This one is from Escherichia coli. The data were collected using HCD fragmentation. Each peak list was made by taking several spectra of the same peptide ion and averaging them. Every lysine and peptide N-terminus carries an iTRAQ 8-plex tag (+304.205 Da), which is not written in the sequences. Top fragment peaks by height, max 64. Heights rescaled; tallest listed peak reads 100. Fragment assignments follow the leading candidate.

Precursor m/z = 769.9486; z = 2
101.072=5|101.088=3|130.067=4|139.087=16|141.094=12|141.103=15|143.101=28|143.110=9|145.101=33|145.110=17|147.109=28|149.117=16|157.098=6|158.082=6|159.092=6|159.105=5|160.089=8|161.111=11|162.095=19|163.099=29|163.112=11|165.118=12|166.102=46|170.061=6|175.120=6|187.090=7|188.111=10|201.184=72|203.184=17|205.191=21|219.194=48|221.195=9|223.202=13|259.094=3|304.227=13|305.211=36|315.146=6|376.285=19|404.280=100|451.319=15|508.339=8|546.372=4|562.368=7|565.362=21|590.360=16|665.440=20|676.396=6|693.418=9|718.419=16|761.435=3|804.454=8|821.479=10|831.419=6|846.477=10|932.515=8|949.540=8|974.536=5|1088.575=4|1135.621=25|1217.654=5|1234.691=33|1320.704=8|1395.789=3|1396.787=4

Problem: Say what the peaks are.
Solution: 451.319 y1 +K | 508.339 y2 +G | 565.362 y3 +G | 693.418 y4 +Q | 821.479 y5 +Q | 949.540 y6 +Q | 1135.621 y7 +W | 404.280 b1 +V | 590.360 b2 +W | 718.419 b3 +Q | 846.477 b4 +Q | 974.536 b5 +Q | 1088.575 b7 +GG | 676.396 y4-NH3 | 804.454 y5-NH3 | 932.515 y6-NH3 | 376.285 a1 | 562.368 a2 | 761.435 prec-NH3^2 | 101.072 Imm-Q | 159.092 Imm-W | 305.211 cleaved tag

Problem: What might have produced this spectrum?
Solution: {"VWQQQGGK": "99%"}